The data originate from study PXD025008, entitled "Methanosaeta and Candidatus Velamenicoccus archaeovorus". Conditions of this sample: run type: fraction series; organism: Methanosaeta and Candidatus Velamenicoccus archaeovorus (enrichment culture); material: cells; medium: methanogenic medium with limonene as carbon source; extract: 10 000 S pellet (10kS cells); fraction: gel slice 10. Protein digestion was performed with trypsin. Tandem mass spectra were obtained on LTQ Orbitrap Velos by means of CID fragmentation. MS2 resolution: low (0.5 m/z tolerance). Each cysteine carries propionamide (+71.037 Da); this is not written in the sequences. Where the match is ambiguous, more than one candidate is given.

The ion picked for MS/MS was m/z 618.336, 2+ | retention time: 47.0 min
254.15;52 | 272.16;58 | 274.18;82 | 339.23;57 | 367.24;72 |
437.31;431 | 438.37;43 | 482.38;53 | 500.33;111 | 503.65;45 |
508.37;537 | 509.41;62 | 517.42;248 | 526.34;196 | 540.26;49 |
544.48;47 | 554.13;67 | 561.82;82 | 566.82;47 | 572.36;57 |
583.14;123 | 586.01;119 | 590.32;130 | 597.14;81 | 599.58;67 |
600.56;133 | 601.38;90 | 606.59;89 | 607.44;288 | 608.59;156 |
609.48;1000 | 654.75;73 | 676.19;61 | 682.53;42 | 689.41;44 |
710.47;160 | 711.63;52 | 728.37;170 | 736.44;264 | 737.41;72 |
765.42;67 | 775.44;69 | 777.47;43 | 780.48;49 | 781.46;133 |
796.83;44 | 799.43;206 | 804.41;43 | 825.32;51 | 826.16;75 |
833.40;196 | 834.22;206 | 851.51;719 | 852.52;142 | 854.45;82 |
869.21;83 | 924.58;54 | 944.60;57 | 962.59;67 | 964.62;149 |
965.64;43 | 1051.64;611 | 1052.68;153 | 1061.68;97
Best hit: LASLDEVAYVR (confident, 99%)
Modifications: none
Monoisotopic mass: 1234.6558 Da
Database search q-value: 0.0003
Fragment ions:
609.48: parent-H2O^2+
851.51: y7
1051.64: y9
508.37: y4
437.31: y3
607.44: y5
736.44: y6
799.43: b8
526.34: y9^2+
728.37: b7
710.47: b7-H2O
1052.68: y9 M+1
964.62: y8
852.52: y7 M+1
781.46: b8-H2O
500.33: b5
1061.68: b10
274.18: y2
561.82: y10^2+
737.41: y6 M+1
367.24: b4-H2O
962.59: b9
509.41: y4 M+1
272.16: b3
944.60: b9-H2O
482.38: b5-H2O
254.15: b3-H2O
711.63: b7-H2O M+1
965.64: y8 M+1
438.37: y3 M+1